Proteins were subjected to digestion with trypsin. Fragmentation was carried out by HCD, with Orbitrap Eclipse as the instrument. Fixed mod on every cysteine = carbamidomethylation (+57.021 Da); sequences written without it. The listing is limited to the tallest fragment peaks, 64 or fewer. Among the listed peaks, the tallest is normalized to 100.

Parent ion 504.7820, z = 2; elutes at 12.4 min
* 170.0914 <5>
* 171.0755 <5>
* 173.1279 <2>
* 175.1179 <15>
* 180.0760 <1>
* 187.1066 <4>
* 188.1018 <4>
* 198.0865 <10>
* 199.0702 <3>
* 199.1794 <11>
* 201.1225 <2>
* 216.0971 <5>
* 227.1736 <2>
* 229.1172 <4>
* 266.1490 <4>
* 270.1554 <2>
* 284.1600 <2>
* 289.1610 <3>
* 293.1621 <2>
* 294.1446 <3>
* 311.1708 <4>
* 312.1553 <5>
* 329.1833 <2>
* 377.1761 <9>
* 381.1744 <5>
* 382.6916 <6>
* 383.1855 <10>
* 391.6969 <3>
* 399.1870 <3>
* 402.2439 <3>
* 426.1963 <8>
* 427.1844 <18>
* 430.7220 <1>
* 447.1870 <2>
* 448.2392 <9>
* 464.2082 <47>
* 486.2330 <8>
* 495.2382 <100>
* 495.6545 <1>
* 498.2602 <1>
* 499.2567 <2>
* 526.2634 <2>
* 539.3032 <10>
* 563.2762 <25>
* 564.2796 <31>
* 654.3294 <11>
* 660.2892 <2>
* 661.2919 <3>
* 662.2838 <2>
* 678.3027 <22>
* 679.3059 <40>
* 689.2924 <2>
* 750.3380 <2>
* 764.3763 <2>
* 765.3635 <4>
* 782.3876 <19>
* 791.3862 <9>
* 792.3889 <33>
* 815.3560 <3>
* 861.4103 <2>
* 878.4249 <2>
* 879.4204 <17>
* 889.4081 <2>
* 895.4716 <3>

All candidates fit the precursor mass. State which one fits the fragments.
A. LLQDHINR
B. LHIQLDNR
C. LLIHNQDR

The answer is A. Matched ions (b and y): 11 for A, 4 for B and 6 for C.

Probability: 99%
Peak identities: y1 (175.1179) | y2 (289.1610) | y3 (402.2439) | y4 (539.3032) | y4^2 (270.1554) | y5 (654.3294) | y6 (782.3876) | y6^2 (391.6969) | y7 (895.4716) | y7^2 (448.2392) | b2 (227.1736) | y6-H2O (764.3763) | y6-NH3 (765.3635) | y6-H2O^2 (382.6916) | y6-NH3^2 (383.1855) | a2 (199.1794)
Apparently also in the isolation window: QSLDVSSDR (2+), giving b2 (216.0971) | b3 (329.1833) | y3 (377.1761) | y4 (464.2082) | y5 (563.2762) | y6 (678.3027) | y7 (791.3862)